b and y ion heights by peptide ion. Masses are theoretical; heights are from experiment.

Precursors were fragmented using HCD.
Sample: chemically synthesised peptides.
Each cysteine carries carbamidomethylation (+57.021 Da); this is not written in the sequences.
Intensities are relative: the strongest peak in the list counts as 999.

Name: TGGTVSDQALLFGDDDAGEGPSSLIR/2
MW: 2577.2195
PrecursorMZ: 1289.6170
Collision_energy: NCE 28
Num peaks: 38
159.0764 6 b2
175.1190 202 y1
216.0979 17 b3
288.2030 102 y2
317.1456 115 b4
401.2871 80 y3
416.2140 125 b5
488.3191 89 y4
503.2460 41 b6
575.3511 22 y5
618.2729 141 b7
672.4039 174 y6
729.4254 481 y7
746.3315 109 b8
817.3687 290 b9
858.4680 102 y8
915.4894 291 y9
930.4527 316 b10
986.5266 251 y10
1038.4977 11 y20(2+)
1043.5367 239 b11
1082.0137 16 y21(2+)
1101.5535 138 y11
1190.6052 110 b12
1216.5804 185 y12
1247.6266 15 b13
1331.6074 145 y13
1362.6536 16 b14
1388.6288 999 y14
1477.6805 11 b15
1535.6973 828 y15
1592.7075 15 b16
1648.7812 482 y16
1663.7446 19 b17
1761.8654 199 y17
1832.9025 98 y18
1849.8086 13 b19
1960.9611 27 y19

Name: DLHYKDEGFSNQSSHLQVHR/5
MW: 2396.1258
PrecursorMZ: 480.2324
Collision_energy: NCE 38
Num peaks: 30
156.5926 84 y2(2+)
175.1190 999 y1
206.1268 34 y3(2+)
229.1183 73 b2
263.8208 55 y6(3+)
292.8315 15 y7(3+)
312.1779 691 y2
321.8421 20 y8(3+)
326.6981 54 y5(2+)
329.1714 23 b5(2+)
366.1772 840 b3
386.6848 45 b6(2+)
395.2275 542 y6(2+)
411.2463 598 y3
438.7436 262 y7(2+)
451.2061 34 b7(2+)
479.7169 84 b8(2+)
482.2596 320 y8(2+)
529.2405 177 b4
596.7671 36 b10(2+)
646.8264 43 y11(2+)
652.3889 986 y5
657.3355 33 b5
772.3624 69 b6
789.4478 138 y6
876.4799 98 y7
901.4050 25 b7
958.4265 61 b8
963.5119 29 y8
1105.4949 22 b9

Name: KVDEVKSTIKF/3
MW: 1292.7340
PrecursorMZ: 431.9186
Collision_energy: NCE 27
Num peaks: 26
166.0863 999 y1
228.1707 97 b2
294.1812 460 y2
298.1761 46 y5(2+)
343.1976 89 b3
362.2236 153 y6(2+)
393.7214 48 b7(2+)
407.2653 117 y3
411.7578 381 y7(2+)
444.2453 111 b8(2+)
472.2402 259 b4
476.2791 67 y8(2+)
500.7873 99 b9(2+)
508.3130 109 y4
533.7926 370 y9(2+)
564.8348 357 b10(2+)
571.3086 376 b5
583.3268 654 y10(2+)
595.3450 775 y5
699.4036 130 b6
723.4399 194 y6
786.4356 59 b7
822.5084 37 y7
887.4833 72 b8
1000.5673 208 b9
1066.5779 31 y9

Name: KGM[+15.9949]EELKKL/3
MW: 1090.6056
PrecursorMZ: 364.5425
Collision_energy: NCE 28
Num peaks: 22
132.1019 332 y1
167.0832 20 b3(2+)
186.1237 32 b2
194.6496 24 y3(2+)
231.6045 24 b4(2+)
251.1916 921 y4(2+)
260.1969 806 y2
315.7129 39 y5(2+)
333.1591 156 b3
380.2342 86 y6(2+)
388.2918 839 y3
416.7153 73 b7(2+)
453.7519 101 y7(2+)
462.2017 288 b4
480.7628 160 b8(2+)
482.2626 999 y8(2+)
501.3759 365 y4
591.2443 217 b5
630.4185 183 y5
704.3284 123 b6
759.4611 279 y6
832.4233 189 b7

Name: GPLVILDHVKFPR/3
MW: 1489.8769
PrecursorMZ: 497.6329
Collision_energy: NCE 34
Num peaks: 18
155.0815 999 b2
175.1190 273 y1
268.1656 598 b3
272.1717 158 y2
367.2340 130 b4
392.2348 712 y6(2+)
419.2401 264 y3
449.7483 632 y7(2+)
506.2903 671 y8(2+)
547.3351 421 y4
562.8324 599 y9(2+)
612.3666 557 y10(2+)
646.4035 433 y5
668.9086 203 y11(2+)
783.4624 606 y6
898.4894 510 y7
1011.5734 217 y8
1124.6575 56 y9